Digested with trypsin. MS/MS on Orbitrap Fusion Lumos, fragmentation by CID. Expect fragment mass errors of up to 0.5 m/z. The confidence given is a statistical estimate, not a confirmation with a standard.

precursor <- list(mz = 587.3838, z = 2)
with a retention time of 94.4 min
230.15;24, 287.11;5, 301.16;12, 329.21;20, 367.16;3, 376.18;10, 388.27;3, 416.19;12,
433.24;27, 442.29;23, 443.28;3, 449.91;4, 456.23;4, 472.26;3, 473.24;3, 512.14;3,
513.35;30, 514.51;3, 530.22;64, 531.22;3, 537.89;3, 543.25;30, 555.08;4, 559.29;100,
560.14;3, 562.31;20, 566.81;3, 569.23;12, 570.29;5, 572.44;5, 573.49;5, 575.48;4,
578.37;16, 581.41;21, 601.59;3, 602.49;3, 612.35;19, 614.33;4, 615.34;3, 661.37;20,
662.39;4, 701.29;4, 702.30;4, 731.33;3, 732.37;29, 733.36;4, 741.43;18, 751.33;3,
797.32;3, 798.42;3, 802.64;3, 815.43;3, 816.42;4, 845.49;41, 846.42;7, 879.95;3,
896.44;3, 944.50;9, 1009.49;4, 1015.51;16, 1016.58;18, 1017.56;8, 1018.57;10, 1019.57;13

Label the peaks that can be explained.
376.18 y1; 433.24 y2; 562.31 y3; 661.37 y4; 732.37 y5; 845.49 y6; 329.21 b1; 442.29 b2; 513.35 b3; 612.35 b4; 741.43 b5; 798.42 b6; 416.19 y2-NH3; 301.16 a1; 578.37 prec-H2O^2; 443.28 b2 M+1; 514.51 b3 M+1; 662.39 y4 M+1; 733.36 y5 M+1; 846.42 y6 M+1

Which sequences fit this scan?
[TMT6plex]-VLAVEGK[TMT6plex] (prob. 0.99)